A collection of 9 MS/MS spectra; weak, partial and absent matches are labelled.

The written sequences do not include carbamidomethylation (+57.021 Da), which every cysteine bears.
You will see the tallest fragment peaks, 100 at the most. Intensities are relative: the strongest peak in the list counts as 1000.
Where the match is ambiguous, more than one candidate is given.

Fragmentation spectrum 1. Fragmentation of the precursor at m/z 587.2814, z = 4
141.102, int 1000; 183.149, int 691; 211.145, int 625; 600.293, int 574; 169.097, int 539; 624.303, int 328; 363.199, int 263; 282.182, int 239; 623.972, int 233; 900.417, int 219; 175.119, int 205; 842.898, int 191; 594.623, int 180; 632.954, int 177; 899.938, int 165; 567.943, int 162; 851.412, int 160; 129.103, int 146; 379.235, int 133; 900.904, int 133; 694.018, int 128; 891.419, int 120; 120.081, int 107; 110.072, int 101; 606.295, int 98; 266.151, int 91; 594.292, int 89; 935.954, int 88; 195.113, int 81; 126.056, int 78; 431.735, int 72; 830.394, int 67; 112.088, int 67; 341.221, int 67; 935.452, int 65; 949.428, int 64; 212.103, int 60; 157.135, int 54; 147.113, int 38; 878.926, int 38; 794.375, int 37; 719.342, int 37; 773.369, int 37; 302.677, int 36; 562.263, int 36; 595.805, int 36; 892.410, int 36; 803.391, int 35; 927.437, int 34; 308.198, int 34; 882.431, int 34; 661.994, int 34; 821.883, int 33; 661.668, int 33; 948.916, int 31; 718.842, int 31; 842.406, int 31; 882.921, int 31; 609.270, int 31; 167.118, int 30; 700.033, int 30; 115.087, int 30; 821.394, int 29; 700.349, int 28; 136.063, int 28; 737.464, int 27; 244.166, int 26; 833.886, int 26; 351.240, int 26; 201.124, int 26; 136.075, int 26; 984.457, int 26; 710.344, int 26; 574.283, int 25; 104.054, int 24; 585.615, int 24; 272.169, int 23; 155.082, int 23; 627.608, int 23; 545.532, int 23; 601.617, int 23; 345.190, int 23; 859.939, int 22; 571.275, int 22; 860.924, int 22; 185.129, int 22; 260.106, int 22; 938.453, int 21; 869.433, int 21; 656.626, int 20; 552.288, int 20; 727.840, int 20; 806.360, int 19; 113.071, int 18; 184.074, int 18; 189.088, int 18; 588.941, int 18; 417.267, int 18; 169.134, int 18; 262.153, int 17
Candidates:
1. APPLAPPGSGRPSTRQS[Phospho]MDTSR [0.45]
2. APPLAPPGSGRPS[Phospho]TRQSMDTSR [0.30]
3. APPLAPPGSGRPST[Phospho]RQSMDTSR [0.15]
4. APPLAPPGS[Phospho]GRPSTRQSMDTSR [0.05]
Same sequence; the site is what is uncertain.
Annotation (best match): y1 175.119, y2 262.153, y3 363.199, y5 609.270, y17^2 948.916, y17^3 632.954, y18^2 984.457, y18^3 656.626, b2 169.097, b3 266.151, b4 379.235, b17^2 869.433, y3-H2O 345.190, y7-H3PO4 806.360, y11-H3PO4^2 624.303, y16-H3PO4^2 851.412, y17-H3PO4^2 899.938, y18-H3PO4^2 935.452, b17-NH3^2 860.924, a2 141.102, a4 351.240, internal PLA 282.182, internal PPL 308.198, internal PPGSGR 552.288, M immonium 104.054, R-NH3 immonium 112.088, y18-H3PO4^2+i 935.954

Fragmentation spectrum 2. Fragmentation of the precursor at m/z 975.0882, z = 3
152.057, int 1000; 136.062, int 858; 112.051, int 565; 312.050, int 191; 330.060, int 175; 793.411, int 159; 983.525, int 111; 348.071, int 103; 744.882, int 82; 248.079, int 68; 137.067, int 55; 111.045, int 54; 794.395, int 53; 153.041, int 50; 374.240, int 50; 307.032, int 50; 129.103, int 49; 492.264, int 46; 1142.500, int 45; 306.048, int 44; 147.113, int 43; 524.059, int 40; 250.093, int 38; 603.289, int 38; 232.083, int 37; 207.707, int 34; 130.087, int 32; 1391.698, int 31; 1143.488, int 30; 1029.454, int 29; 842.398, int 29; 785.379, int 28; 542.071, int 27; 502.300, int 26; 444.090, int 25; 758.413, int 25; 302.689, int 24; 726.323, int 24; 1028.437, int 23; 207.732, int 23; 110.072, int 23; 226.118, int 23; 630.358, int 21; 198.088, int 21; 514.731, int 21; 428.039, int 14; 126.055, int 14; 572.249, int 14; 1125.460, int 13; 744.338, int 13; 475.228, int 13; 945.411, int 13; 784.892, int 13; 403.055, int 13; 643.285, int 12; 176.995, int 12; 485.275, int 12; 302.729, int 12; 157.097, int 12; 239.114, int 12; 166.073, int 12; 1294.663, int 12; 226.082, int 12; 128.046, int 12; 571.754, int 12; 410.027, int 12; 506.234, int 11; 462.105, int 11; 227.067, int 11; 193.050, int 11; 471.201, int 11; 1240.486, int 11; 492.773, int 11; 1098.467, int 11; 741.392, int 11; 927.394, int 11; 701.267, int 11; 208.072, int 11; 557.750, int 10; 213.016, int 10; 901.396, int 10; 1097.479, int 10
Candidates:
1. TMTHTATSNT[Phospho]NPPPS[Phospho]NQPQQQQGGIK [0.80]
2. TMTHTATS[Phospho]NTNPPPS[Phospho]NQPQQQQGGIK [0.20]
Same sequence; the site is what is uncertain.
Annotation (best match): y1 147.113, y4 374.240, y5 502.300, y6 630.358, y7 758.413, y9 983.525, y9^2 492.264, y15^2 842.398, b4 471.201, b5 572.249, b6 643.285, b7 744.338, b9 945.411, b11 1240.486, y1-H2O 129.103, y1-NH3 130.087, y5-NH3 485.275, y7-NH3 741.392, y12-H3PO4 1294.663, y13-H3PO4 1391.698, y14-H3PO4^2 744.882, y15-H3PO4^2 793.411, b7-H2O 726.323, b9-H2O 927.394, b10-H3PO4 1028.437, b10-H3PO4^2 514.731, b11-H3PO4 1142.500, b11-H3PO4^2 571.754, b20-H3PO4^2 1098.467, H immonium 110.072

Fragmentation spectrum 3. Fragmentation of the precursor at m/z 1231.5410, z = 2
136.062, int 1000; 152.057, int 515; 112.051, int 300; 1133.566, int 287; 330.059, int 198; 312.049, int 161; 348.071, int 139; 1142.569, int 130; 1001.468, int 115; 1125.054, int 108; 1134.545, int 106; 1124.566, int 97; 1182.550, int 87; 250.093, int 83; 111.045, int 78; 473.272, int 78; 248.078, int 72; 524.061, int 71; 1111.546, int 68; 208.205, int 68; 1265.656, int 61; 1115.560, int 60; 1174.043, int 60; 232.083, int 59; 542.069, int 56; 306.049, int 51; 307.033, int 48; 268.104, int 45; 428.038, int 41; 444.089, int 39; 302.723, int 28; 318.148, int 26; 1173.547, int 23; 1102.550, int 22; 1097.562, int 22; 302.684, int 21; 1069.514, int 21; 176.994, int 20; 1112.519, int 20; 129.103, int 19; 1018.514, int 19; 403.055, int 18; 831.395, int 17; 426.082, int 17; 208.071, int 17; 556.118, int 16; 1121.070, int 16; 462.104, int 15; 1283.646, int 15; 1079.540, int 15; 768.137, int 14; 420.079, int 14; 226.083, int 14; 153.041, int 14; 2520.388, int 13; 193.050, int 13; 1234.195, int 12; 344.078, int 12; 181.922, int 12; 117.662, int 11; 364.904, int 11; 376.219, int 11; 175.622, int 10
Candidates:
1. TESAAASGRTS[Phospho]PAPSSGRAS[Phospho]PSAAK [0.20]
2. TESAAASGRT[Phospho]S[Phospho]PAPSSGRASPSAAK [0.15]
3. T[Phospho]ESAAASGRTS[Phospho]PAPSSGRASPSAAK [0.05]
4. TESAAASGRTS[Phospho]PAPSS[Phospho]GRASPSAAK [0.05]
Same sequence; the site is what is uncertain.
Annotation (best match): y4 376.219, y5 473.272, b9 831.395, y1-H2O 129.103, y12-H3PO4 1097.562, y14-H3PO4 1265.656, b11-H3PO4 1001.468, p-H3PO4^2 1182.550

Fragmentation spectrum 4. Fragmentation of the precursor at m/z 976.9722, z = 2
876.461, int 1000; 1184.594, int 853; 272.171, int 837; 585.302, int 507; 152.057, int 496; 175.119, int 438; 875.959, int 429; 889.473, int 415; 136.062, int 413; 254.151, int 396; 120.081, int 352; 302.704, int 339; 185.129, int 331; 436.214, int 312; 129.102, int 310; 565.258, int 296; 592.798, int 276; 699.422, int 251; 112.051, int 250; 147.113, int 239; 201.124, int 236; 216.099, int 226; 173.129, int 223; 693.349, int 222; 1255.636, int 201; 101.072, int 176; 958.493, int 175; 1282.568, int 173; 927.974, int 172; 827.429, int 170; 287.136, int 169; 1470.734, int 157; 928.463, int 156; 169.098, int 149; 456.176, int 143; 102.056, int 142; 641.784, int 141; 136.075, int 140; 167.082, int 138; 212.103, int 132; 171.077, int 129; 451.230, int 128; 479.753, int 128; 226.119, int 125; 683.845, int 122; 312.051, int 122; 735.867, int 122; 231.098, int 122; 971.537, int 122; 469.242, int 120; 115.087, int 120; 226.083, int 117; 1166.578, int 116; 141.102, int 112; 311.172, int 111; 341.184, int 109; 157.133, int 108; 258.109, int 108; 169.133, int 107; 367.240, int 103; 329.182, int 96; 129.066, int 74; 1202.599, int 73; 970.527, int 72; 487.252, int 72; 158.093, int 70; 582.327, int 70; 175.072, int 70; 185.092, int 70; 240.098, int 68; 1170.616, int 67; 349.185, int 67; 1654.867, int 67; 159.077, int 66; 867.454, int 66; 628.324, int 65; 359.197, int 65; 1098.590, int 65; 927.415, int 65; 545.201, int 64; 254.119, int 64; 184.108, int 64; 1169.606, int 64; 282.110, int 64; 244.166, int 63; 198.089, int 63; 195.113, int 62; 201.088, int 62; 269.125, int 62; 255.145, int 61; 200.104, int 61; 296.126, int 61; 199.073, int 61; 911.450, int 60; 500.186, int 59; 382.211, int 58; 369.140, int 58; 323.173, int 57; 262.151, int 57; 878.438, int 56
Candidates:
1. LASLSQAPES[Phospho]PVKESSSR [0.99]
Modifications: phosphorylation on S10; Theoretical neutral mass: 1951.9252 Da; Precursor error: +2.4 ppm; Backbone bonds with an ion: 9 of 17
Annotation: y1 175.119, y2 262.151, y3 349.185, y4 436.214, y5 565.258, y6 693.349, y8 889.473, y11 1282.568, y11^2 641.784, b2 185.129, y1-NH3 158.093, y9-H3PO4 958.493, y9-H3PO4^2 479.753, y11-H3PO4 1184.594, y11-H3PO4^2 592.798, y12-H3PO4 1255.636, y12-H3PO4^2 628.324, y14-H3PO4 1470.734, y14-H3PO4^2 735.867, b3-H2O 254.151, b6-H2O 582.327, a2 157.133, a3 244.166, p-H3PO4^2 927.974, internal SQA-H2O 269.125, internal SQA 287.136, internal LSQ-H2O 311.172, internal LSQ 329.182, Q immonium 101.072, E immonium 102.056

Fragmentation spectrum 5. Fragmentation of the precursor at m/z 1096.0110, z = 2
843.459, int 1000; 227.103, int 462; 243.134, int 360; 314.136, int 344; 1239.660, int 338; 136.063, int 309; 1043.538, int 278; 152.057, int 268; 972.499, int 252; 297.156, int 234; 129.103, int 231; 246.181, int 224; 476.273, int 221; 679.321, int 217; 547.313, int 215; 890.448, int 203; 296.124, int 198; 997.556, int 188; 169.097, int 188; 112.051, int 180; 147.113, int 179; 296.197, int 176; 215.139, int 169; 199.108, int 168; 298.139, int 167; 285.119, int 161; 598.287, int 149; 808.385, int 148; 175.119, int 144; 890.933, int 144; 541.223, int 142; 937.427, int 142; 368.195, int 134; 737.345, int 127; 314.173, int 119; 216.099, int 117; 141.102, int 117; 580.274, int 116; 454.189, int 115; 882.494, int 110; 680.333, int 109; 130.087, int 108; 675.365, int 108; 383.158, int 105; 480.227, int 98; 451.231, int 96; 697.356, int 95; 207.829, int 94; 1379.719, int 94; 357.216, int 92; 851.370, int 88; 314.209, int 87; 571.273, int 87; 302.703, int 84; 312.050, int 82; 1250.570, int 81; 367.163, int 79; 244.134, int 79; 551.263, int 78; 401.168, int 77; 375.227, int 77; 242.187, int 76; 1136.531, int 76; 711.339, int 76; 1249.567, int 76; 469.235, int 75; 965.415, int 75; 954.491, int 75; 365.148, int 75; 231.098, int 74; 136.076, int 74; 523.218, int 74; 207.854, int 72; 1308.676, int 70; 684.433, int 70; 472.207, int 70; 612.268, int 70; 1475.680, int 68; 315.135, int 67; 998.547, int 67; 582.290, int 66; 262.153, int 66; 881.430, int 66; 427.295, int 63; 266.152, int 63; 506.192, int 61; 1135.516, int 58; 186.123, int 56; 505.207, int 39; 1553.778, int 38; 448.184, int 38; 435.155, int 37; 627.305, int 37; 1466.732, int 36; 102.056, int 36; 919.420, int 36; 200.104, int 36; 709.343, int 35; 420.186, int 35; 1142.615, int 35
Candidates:
1. LEAPESSAS[Phospho]PVAEPAQATEVK [0.95]
Modifications: phosphorylation on S9; Theoretical neutral mass: 2190.0093 Da; Precursor error: -0.9 ppm; Backbone bonds with an ion: 14 of 20
Annotation: y1 147.113, y2 246.181, y3 375.227, y4 476.273, y5 547.313, y6 675.365, y8 843.459, y9 972.499, y10 1043.538, y11 1142.615, y12 1239.660, b2 243.134, b3 314.173, b6 627.305, y1-H2O 129.103, y1-NH3 130.087, y3-H2O 357.216, y9-H2O 954.491, y13-H3PO4 1308.676, y14-H3PO4 1379.719, y15-H3PO4 1466.732, y16-H3PO4 1553.778, y18-H3PO4^2 890.448, a2 215.139, internal PES-H2O 296.124, internal PAQ 297.156, internal EAP 298.139, internal PES 314.136, internal PAQA 368.195, internal PESS 401.168, internal PESSA 472.207, internal PAQATE 598.287, E immonium 102.056

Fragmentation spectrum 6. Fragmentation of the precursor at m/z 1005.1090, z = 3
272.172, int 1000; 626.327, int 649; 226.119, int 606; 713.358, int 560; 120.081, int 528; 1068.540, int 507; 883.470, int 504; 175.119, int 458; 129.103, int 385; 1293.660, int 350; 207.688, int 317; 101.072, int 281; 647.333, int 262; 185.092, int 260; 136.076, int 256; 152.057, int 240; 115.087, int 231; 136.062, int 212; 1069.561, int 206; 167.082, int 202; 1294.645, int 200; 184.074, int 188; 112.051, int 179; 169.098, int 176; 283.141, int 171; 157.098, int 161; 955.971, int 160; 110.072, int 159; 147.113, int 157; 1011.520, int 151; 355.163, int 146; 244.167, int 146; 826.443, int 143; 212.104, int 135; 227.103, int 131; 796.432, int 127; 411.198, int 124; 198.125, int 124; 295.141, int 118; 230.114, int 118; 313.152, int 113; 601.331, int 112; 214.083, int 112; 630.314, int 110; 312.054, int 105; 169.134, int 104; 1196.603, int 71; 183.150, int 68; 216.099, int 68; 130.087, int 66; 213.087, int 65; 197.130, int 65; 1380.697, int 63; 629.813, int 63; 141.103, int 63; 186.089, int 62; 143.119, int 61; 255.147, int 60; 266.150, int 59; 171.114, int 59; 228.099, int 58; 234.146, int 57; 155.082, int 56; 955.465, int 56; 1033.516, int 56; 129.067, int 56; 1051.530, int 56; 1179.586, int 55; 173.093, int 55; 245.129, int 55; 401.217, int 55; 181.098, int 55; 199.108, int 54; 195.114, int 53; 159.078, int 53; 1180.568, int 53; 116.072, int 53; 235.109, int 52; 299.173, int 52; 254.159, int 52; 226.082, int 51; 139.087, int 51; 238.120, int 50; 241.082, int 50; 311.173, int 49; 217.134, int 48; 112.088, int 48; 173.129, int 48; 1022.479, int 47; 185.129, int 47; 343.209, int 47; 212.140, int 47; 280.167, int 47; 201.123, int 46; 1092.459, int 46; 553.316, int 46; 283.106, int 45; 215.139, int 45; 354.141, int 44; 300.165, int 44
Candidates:
1. SGSSANM[Oxidation]YAHS[Phospho]PSLFSPQGQGLSPQEPR [0.50]
2. SGS[Phospho]SANM[Oxidation]YAHSPSLFSPQGQGLSPQEPR [0.10]
3. SGSSANM[Oxidation]YAHSPS[Phospho]LFSPQGQGLSPQEPR [0.10]
4. SGSS[Phospho]ANM[Oxidation]YAHSPSLFSPQGQGLSPQEPR [0.10]
Same sequence; the site is what is uncertain.
Annotation (best match): y1 175.119, y2 272.172, y3 401.217, y5 626.327, y6 713.358, y7 826.443, y8 883.470, y9 1011.520, y10 1068.540, y11 1196.603, y12 1293.660, y12^2 647.333, y13 1380.697, y2-NH3 255.147, y10-NH3 1051.530, y11-NH3 1179.586, b3-H2O 214.083, internal GL-CO 143.119, internal PS-CO 157.098, internal SA 159.078, internal PS-H2O 167.082, internal GL 171.114, internal SL-CO 173.129, internal PS 185.092, internal AN 186.089, internal PQ-CO 198.125, internal EP-CO 199.108, internal SL 201.123, internal PQ 226.119, internal EP 227.103, internal YA 235.109, internal PQG 283.141, internal SPQ-H2O 295.141, internal QGL 299.173, internal SPQ 313.152, internal PQE 355.163, internal PQGQ 411.198, Q immonium 101.072, H immonium 110.072, R-NH3 immonium 112.088, F immonium 120.081, Y immonium 136.076

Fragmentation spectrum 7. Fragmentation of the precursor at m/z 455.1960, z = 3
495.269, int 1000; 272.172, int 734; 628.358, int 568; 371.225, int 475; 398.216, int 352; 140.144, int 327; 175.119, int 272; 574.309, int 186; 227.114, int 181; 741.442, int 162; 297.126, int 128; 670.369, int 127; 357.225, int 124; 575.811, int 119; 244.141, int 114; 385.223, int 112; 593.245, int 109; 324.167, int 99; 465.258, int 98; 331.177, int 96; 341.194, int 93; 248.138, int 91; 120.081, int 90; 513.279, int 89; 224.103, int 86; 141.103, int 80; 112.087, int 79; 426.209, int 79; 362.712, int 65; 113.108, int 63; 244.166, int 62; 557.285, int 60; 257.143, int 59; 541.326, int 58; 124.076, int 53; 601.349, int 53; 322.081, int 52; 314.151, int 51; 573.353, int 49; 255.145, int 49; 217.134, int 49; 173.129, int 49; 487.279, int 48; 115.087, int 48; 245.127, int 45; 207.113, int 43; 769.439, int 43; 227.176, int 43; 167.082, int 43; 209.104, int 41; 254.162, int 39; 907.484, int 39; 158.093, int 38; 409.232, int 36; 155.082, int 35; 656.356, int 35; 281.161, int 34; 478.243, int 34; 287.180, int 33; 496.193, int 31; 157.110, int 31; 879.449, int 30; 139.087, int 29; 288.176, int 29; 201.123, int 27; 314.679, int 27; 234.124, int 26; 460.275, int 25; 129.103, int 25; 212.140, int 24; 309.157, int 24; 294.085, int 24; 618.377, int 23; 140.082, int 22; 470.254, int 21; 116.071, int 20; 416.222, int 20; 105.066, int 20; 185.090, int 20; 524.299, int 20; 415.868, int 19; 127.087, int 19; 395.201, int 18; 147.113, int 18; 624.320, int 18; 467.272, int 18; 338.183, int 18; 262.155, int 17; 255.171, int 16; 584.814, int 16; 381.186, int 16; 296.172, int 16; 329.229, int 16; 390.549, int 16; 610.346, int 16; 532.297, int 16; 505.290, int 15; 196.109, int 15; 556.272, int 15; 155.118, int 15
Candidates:
1. RPST[Phospho]AS[Phospho]IASASR [0.50]
2. RPST[Phospho]ASIAS[Phospho]ASR [0.25]
3. RPSTAS[Phospho]IAS[Phospho]ASR [0.05]
Same sequence; the site is what is uncertain.
Annotation (best match): y1 175.119, y2 262.155, b2 254.162, b3 341.194, b5 593.245, b5^2 297.126, y1-H2O 157.110, y1-NH3 158.093, y2-H2O 244.141, y2-NH3 245.127, b3-NH3 324.167, b5-H3PO4 495.269, b5-H3PO4^2 248.138, R-NH3 immonium 112.087

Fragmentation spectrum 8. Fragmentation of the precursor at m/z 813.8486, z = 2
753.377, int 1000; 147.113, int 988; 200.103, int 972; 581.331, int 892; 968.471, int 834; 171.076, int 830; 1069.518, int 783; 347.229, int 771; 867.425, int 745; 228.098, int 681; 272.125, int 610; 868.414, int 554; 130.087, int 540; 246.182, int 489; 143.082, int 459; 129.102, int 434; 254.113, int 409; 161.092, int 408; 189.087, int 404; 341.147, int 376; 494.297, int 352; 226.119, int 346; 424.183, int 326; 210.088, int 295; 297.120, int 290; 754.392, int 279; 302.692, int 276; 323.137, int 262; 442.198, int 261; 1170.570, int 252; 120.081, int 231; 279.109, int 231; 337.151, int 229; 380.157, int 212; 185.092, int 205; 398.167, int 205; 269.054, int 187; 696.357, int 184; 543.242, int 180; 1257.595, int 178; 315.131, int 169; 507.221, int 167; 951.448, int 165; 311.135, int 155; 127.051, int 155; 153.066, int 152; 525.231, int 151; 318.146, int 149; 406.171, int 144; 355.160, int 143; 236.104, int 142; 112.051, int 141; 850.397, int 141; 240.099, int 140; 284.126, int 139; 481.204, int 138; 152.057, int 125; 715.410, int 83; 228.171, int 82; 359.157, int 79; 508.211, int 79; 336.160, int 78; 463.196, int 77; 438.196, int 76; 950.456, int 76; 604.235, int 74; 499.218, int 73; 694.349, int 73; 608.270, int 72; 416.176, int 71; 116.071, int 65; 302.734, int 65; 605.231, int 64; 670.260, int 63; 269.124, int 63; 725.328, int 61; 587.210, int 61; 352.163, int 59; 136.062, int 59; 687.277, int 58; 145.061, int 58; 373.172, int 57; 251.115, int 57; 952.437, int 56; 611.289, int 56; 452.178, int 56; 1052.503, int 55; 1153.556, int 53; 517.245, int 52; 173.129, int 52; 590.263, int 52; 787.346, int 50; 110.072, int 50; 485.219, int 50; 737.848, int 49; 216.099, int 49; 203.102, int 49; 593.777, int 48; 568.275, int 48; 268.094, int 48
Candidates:
1. TS[Phospho]TSTTTNGDSFTVK [0.70]
2. TST[Phospho]STTTNGDSFTVK [0.15]
3. T[Phospho]STSTTTNGDSFTVK [0.10]
Same sequence; the site is what is uncertain.
Annotation (best match): y1 147.113, y2 246.182, y3 347.229, y4 494.297, y5 581.331, y6 696.357, y7 753.377, y8 867.425, y9 968.471, y10 1069.518, y11 1170.570, y12 1257.595, b2 269.054, y1-H2O 129.102, y1-NH3 130.087, y2-H2O 228.171, y8-NH3 850.397, y9-H2O 950.456, y9-NH3 951.448, b2-H3PO4 171.076, b3-H3PO4 272.125, b4-H3PO4 359.157, internal TS-CO 161.092, internal TT-H2O 185.092, internal TS 189.087, internal TT 203.102, internal TN 216.099, F immonium 120.081

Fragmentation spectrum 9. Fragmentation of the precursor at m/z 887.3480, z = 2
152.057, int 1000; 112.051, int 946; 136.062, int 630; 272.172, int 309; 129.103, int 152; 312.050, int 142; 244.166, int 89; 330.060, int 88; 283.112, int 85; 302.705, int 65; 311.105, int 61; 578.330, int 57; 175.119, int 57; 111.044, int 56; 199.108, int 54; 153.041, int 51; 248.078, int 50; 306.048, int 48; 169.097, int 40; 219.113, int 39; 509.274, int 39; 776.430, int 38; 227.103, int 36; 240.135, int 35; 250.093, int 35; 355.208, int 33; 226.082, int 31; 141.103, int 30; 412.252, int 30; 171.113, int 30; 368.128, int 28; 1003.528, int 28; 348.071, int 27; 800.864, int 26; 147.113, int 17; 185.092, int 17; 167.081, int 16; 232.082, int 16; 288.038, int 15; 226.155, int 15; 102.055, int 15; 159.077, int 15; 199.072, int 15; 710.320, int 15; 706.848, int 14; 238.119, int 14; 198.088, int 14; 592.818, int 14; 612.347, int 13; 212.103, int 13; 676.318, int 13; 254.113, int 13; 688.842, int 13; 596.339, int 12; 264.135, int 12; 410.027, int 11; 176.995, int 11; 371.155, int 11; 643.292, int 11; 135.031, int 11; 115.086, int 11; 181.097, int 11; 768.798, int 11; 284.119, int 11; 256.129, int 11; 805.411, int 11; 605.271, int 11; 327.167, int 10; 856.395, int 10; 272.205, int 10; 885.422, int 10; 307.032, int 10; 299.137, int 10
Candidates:
1. M[Oxidation]YGT[Phospho]GTGAQTGVTT[Phospho]PR [0.60]
2. M[Oxidation]YGTGT[Phospho]GAQTGVTT[Phospho]PR [0.20]
Same sequence; the site is what is uncertain.
Annotation (best match): y1 175.119, y2 272.172, y6 710.320, b2 311.105, b3 368.128, y3-H3PO4 355.208, y6-H3PO4 612.347, a2 283.112

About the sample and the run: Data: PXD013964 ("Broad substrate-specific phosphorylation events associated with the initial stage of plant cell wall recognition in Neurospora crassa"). The sample derives from Neurospora crassa. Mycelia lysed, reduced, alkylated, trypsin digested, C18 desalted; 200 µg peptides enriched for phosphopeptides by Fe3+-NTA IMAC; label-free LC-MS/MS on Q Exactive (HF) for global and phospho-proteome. The sample was digested using trypsin.